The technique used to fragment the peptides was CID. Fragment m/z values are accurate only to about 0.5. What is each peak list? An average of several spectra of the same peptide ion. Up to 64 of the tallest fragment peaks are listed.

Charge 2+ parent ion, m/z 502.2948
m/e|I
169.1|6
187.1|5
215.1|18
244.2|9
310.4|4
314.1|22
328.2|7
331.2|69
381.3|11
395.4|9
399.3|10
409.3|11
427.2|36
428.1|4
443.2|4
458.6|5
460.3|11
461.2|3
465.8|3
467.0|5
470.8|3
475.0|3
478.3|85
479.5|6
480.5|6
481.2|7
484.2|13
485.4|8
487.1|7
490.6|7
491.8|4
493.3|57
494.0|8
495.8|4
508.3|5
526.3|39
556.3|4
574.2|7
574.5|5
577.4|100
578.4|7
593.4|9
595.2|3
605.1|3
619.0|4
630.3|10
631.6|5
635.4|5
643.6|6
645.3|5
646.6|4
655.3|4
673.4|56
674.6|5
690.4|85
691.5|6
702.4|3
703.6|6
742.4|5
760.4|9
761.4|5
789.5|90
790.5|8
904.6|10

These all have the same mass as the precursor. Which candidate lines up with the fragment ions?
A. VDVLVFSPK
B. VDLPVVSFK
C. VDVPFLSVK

Choice A, VDVLVFSPK.

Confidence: 0.99
Peak assignments: 187.1 (a2+), 215.1 (b2+), 244.2 (y2+), 314.1 (b3+), 331.2 (y3+), 395.4 (y7++), 399.3 (a4+), 409.3 (b4-H2O+), 427.2 (b4+), 428.1 (b4+ 13C), 460.3 (y4-H2O+), 478.3 (y4+), 493.3 (parent-H2O++), 508.3 (b5-H2O+), 526.3 (b5+), 577.4 (y5+), 578.4 (y5+ 13C), 655.3 (b6-H2O+), 673.4 (b6+), 674.6 (b6+ 13C), 690.4 (y6+), 691.5 (y6+ 13C), 742.4 (b7-H2O+), 760.4 (b7+), 761.4 (b7+ 13C), 789.5 (y7+), 790.5 (y7+ 13C), 904.6 (y8+)